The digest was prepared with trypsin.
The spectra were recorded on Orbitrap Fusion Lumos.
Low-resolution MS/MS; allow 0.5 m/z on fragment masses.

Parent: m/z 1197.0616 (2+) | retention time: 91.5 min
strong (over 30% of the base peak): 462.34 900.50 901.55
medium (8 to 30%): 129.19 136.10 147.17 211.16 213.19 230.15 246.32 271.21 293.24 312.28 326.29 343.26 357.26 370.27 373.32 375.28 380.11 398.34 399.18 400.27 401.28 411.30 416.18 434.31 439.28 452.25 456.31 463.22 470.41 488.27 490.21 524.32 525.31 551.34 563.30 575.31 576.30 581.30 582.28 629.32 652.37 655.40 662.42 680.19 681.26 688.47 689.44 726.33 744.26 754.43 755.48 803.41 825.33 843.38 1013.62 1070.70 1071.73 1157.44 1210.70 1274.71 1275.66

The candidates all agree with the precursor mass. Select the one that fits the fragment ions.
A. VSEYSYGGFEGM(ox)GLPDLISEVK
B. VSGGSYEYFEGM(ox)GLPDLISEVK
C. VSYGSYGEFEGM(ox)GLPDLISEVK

B = VSGGSYEYFEGM(ox)GLPDLISEVK.

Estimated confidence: high, 99%
Identified fragments:
m/z 129.19: y1-H2O
m/z 136.10: immonium Y
m/z 147.17: y1
m/z 246.32: y2
m/z 357.26: y3-H2O
m/z 370.27: b5-H2O
m/z 375.28: y3
m/z 462.34: y4
m/z 463.22: y4 13C
m/z 551.34: b6
m/z 575.31: y5
m/z 652.37: a7
m/z 662.42: b7-H2O
m/z 688.47: y6
m/z 803.41: y7
m/z 825.33: b8-H2O
m/z 843.38: b8
m/z 900.50: y8
m/z 901.55: y8 13C
m/z 1013.62: y9
m/z 1070.70: y10
m/z 1274.71: y12
m/z 1275.66: y12 13C